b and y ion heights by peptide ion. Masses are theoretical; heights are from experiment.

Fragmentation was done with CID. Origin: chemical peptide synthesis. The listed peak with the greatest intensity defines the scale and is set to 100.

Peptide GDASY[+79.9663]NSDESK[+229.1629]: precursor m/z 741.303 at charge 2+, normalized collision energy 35
244.0928 ... 3.0% (b3)
331.1248 ... 8.0% (b4)
376.2757 ... 52.0% (y1)
397.7083 ... 2.0% (y5²⁺)
454.7298 ... 3.0% (y6²⁺)
463.3078 ... 100.0% (y2)
574.1545 ... 15.0% (b5)
576.2446 ... 6.0% (y7²⁺)
592.3503 ... 42.0% (y3)
619.7606 ... 19.0% (y8²⁺)
655.2792 ... 51.0% (y9²⁺)
688.1974 ... 72.0% (b6)
707.3773 ... 61.0% (y4)
712.7927 ... 52.0% (y10²⁺)
775.2294 ... 8.0% (b7)
794.4093 ... 43.0% (y5)
890.2564 ... 17.0% (b8)
908.4523 ... 40.0% (y6)
1019.2990 ... 8.0% (b9)
1106.3311 ... 8.0% (b10)
1151.4819 ... 8.0% (y7)
1238.5139 ... 3.0% (y8)
1309.5510 ... 10.0% (y9)

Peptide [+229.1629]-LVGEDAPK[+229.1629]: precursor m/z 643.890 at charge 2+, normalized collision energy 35
343.2543 ... 28.0% (b1)
376.2757 ... 32.0% (y1)
442.3227 ... 18.0% (b2)
472.7661 ... 1.0% (y7²⁺)
473.3285 ... 35.0% (y2)
499.3441 ... 5.0% (b3)
544.3656 ... 76.0% (y3)
628.3867 ... 12.0% (b4)
659.3926 ... 9.0% (y4)
743.4137 ... 100.0% (b5)
788.4351 ... 3.0% (y5)
814.4508 ... 18.0% (b6)
845.4566 ... 24.0% (y6)
944.5250 ... 20.0% (y7)

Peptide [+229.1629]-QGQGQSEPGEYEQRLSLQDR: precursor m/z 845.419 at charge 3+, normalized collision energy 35
358.2288 ... 6.0% (b1)
415.2502 ... 2.0% (b2)
418.2045 ... 1.0% (y3)
508.2858 ... 17.0% (y8²⁺)
531.2885 ... 2.0% (y4)
543.3088 ... 7.0% (b3)
600.3303 ... 4.0% (b4)
618.3206 ... 7.0% (y5)
654.3387 ... 24.0% (y10²⁺)
718.8600 ... 1.0% (y11²⁺)
728.3889 ... 10.0% (b5)
731.4046 ... 9.0% (y6)
747.3708 ... 1.0% (y12²⁺)
795.8972 ... 100.0% (y13²⁺)
815.4209 ... 8.0% (b6)
860.4185 ... 2.0% (y14²⁺)
902.4266 ... 4.0% (b14²⁺)
903.9345 ... 3.0% (y15²⁺)
944.4635 ... 52.0% (b7)
958.9686 ... 4.0% (b15²⁺)
967.9637 ... 1.0% (y16²⁺)
996.4745 ... 9.0% (y17²⁺)
1002.4846 ... 5.0% (b16²⁺)
1059.0267 ... 4.0% (b17²⁺)
1060.5038 ... 2.0% (y18²⁺)
1089.0145 ... 22.0% (y19²⁺)
1098.5377 ... 1.0% (b9)
1123.0559 ... 6.0% (b18²⁺)
1144.6069 ... 4.0% (y9)
1180.5695 ... 74.0% (b19²⁺)
1227.5803 ... 9.0% (b10)
1390.6437 ... 1.0% (b11)
1519.6863 ... 5.0% (b12)

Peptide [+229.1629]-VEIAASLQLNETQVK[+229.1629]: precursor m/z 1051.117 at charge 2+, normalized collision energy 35
329.2386 ... 14.0% (b1)
376.2757 ... 47.0% (y1)
458.2812 ... 82.0% (b2)
475.3441 ... 27.0% (y2)
530.8137 ... 2.0% (y7²⁺)
571.3653 ... 58.0% (b3)
603.4027 ... 22.0% (y3)
642.4024 ... 96.0% (b4)
704.4504 ... 52.0% (y4)
713.4395 ... 100.0% (b5)
800.4716 ... 65.0% (b6)
822.4801 ... 2.0% (y13²⁺)
833.4930 ... 26.0% (y5)
887.0014 ... 15.0% (y14²⁺)
913.5556 ... 40.0% (b7)
947.5359 ... 85.0% (y6)
1041.6141 ... 43.0% (b8)
1060.6200 ... 43.0% (y7)
1154.6982 ... 52.0% (b9)
1188.6786 ... 68.0% (y8)
1268.7412 ... 25.0% (b10)
1301.7626 ... 43.0% (y9)
1388.7947 ... 83.0% (y10)
1397.7838 ... 35.0% (b11)
1459.8318 ... 60.0% (y11)
1498.8314 ... 11.0% (b12)
1530.8689 ... 56.0% (y12)
1626.8900 ... 20.0% (b13)
1643.9530 ... 22.0% (y13)
1725.9584 ... 32.0% (b14)
1772.9956 ... 21.0% (y14)

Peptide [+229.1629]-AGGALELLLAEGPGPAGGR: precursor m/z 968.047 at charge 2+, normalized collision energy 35
289.1619 ... 1.0% (y3)
301.2073 ... 4.0% (b1)
358.2288 ... 3.0% (b2)
415.2502 ... 9.0% (b3)
457.2518 ... 5.0% (y5)
486.2874 ... 19.0% (b4)
491.2592 ... 1.0% (y11²⁺)
514.2732 ... 4.0% (y6)
599.3714 ... 17.0% (b5)
611.3260 ... 15.0% (y7)
668.3475 ... 100.0% (y8)
668.8646 ... 22.0% (y14²⁺)
728.4140 ... 48.0% (b6)
797.3900 ... 19.0% (y9)
841.4981 ... 47.0% (b7)
868.4272 ... 42.0% (y10)
954.5822 ... 41.0% (b8)
981.5112 ... 27.0% (y11)
1067.6663 ... 43.0% (b9)
1094.5953 ... 24.0% (y12)
1138.7034 ... 31.0% (b10)
1207.6793 ... 29.0% (y13)
1267.7460 ... 44.0% (b11)
1324.7673 ... 10.0% (b12)
1336.7219 ... 17.0% (y14)
1449.8060 ... 10.0% (y15)
1478.8416 ... 2.0% (b14)
1520.8431 ... 2.0% (y16)
1577.8646 ... 3.0% (y17)
1634.8860 ... 12.0% (y18)
1646.9315 ... 1.0% (b16)
1760.9744 ... 2.0% (b18)

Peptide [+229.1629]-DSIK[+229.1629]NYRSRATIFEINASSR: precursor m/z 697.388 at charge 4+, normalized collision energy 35
345.1971 ... 11.0% (b1)
349.1830 ... 2.0% (y3)
420.2201 ... 4.0% (y4)
432.2292 ... 2.0% (b2)
445.9310 ... 1.0% (b7³⁺)
451.7892 ... 4.0% (b4²⁺)
474.9417 ... 1.0% (b8³⁺)
508.8107 ... 6.0% (b5²⁺)
526.9754 ... 6.0% (b9³⁺)
534.2631 ... 15.0% (y5)
545.3132 ... 4.0% (b3)
550.6544 ... 6.0% (b10³⁺)
569.2986 ... 7.0% (y10²⁺)
584.3370 ... 4.0% (b11³⁺)
590.3423 ... 5.0% (b6²⁺)
590.9797 ... 5.0% (y15³⁺)
604.8171 ... 4.0% (y11²⁺)
622.0317 ... 4.0% (b12³⁺)
628.9940 ... 3.0% (y16³⁺)
647.3471 ... 33.0% (y6)
668.3929 ... 8.0% (b7²⁺)
671.0545 ... 14.0% (b13³⁺)
682.8677 ... 44.0% (y12²⁺)
711.9089 ... 3.0% (b8²⁺)
714.0687 ... 35.0% (b14³⁺)
726.3837 ... 6.0% (y13²⁺)
748.0800 ... 6.0% (y17³⁺)
751.7634 ... 10.0% (b15³⁺)
776.3897 ... 14.0% (y7)
785.7747 ... 8.0% (y18³⁺)
789.9595 ... 28.0% (b9²⁺)
804.4343 ... 8.0% (y14²⁺)
813.4567 ... 9.0% (b17³⁺)
814.7853 ... 38.0% (y19³⁺)
825.4780 ... 8.0% (b10²⁺)
842.4674 ... 11.0% (b18³⁺)
871.4781 ... 100.0% (b19³⁺)
876.0018 ... 3.0% (b11²⁺)
885.9659 ... 2.0% (y15²⁺)
902.5712 ... 1.0% (b4)
923.4581 ... 18.0% (y8)
1016.6141 ... 1.0% (b5)
1036.5422 ... 6.0% (y9)
1070.5994 ... 2.0% (b14²⁺)
1127.1415 ... 1.0% (b15²⁺)
1137.5898 ... 4.0% (y10)
1208.6270 ... 6.0% (y11)
1219.6814 ... 2.0% (b17²⁺)

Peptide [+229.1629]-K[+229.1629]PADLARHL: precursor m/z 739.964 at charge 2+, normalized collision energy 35
248.6532 ... 3.0% (y4²⁺)
269.1608 ... 3.0% (y2)
425.2619 ... 1.0% (y3)
435.7761 ... 5.0% (b4²⁺)
492.3181 ... 1.0% (b5²⁺)
496.2990 ... 5.0% (y4)
527.8367 ... 4.0% (b6²⁺)
587.4281 ... 46.0% (b1)
605.8873 ... 64.0% (b7²⁺)
609.3831 ... 99.0% (y5)
674.4167 ... 37.0% (b8²⁺)
684.4809 ... 2.0% (b2)
724.4100 ... 8.0% (y6)
755.5180 ... 3.0% (b3)
870.5449 ... 100.0% (b4)
892.4999 ... 46.0% (y8)
983.6290 ... 3.0% (b5)
1054.6661 ... 3.0% (b6)
1210.7672 ... 4.0% (b7)

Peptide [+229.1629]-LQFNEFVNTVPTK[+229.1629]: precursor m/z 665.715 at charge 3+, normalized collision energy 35
287.6917 ... 4.5% (y3²⁺)
376.2757 ... 1.5% (y1)
574.3762 ... 100.0% (y3)
689.3824 ... 4.5% (y10²⁺)
861.4668 ... 1.5% (b5)
1008.5352 ... 3.0% (b6)
1107.6036 ... 6.1% (b7)
1421.7626 ... 1.5% (b10)

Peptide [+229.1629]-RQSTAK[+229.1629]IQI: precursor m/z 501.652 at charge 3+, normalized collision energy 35
301.1846 ... 11.1% (b3²⁺)
351.7084 ... 22.2% (b4²⁺)
365.7549 ... 11.1% (y4²⁺)
373.2445 ... 11.1% (y3)
386.2713 ... 22.2% (b1)
387.2270 ... 22.2% (b5²⁺)
451.7972 ... 33.3% (y6²⁺)
565.8560 ... 66.6% (b6²⁺)
622.3979 ... 100.0% (b7²⁺)
686.4272 ... 66.6% (b8²⁺)
730.5024 ... 11.1% (y4)
801.5396 ... 11.1% (y5)

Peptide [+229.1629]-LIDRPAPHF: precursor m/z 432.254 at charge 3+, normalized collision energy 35
166.0863 ... 7.0% (y1)
284.6476 ... 2.0% (y5²⁺)
303.1452 ... 2.0% (y2)
343.2543 ... 1.0% (b1)
362.6981 ... 23.0% (y6²⁺)
364.2368 ... 13.0% (b4²⁺)
400.1979 ... 3.0% (y3)
412.7632 ... 2.0% (b5²⁺)
448.2818 ... 42.0% (b6²⁺)
456.3383 ... 2.0% (b2)
496.8082 ... 75.0% (b7²⁺)
565.3376 ... 100.0% (b8²⁺)
568.2878 ... 5.0% (y5)
571.3653 ... 11.0% (b3)

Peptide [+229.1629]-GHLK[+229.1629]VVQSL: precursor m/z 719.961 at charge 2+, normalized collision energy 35
287.1917 ... 4.0% (b1)
424.2506 ... 8.0% (b2)
447.7999 ... 37.0% (b4²⁺)
497.3341 ... 53.0% (b5²⁺)
537.3347 ... 10.0% (b3)
546.8683 ... 100.0% (b6²⁺)
576.8687 ... 3.0% (y8²⁺)
610.8976 ... 99.0% (b7²⁺)
654.4136 ... 38.0% (b8²⁺)
894.5925 ... 4.0% (b4)
902.5872 ... 15.0% (y6)
993.6609 ... 6.0% (b5)
1015.6713 ... 9.0% (y7)
1092.7294 ... 8.0% (b6)
1152.7302 ... 5.0% (y8)